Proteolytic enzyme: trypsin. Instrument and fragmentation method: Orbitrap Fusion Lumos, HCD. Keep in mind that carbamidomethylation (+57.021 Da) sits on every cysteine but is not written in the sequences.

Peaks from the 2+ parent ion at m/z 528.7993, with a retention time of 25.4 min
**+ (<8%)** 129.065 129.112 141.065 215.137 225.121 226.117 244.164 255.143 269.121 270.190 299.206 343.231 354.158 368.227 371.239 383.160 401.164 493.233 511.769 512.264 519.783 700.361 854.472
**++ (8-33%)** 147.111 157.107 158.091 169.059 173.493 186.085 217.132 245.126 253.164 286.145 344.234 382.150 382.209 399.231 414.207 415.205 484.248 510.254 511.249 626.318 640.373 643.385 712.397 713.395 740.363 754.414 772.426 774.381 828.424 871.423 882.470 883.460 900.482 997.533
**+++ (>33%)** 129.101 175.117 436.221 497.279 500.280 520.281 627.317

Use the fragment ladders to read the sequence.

Precursor record: m/z 528.7993 | charge 2+ | neutral mass 1055.584 Da.

Reading from the C-terminal end, the y series starts at water plus a proton (19.018):
y1 175.117: +156.099 = R
y ion 643.385: +468.268 = an unassigned stretch
y ion 772.426: +129.041 = E
y ion 900.482: +128.056 = Q
Last y ion to whole peptide (MH+): 156.11 = R

b series, N-terminal residue first, counted from a proton (1.007):
b ion 414.207: +413.200 = an unassigned stretch
b ion 640.373: +226.166 = maybe L/I + L/I
b ion 754.414: +114.041 = N
b ion 882.470: +128.056 = Q
Whole peptide (MH+, less water) minus the last b ion: 156.11 = R

Putting the steps together: RQE(226.166 Da)NQR. This is not a full sequence.

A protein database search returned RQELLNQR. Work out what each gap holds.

Gap 226.166 -> LL (226.168)
The peptide's calculated mass is 1055.584 Da.

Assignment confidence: highly likely, 95%
Labelled peaks:
- a1, 129.11
- y1-H2O, 157.11
- y1-NH3, 158.09
- y1, 175.12
- b4-H2O²⁺, 255.14
- y2-NH3, 286.15
- b3, 414.21
- precursor-H2O²⁺, 519.78
- precursor-NH3²⁺, 520.28
- b5, 640.37
- y5, 643.39
- b6, 754.41
- y6, 772.43
- a7, 854.47
- b7, 882.47
- y7-NH3, 883.46
- y7, 900.48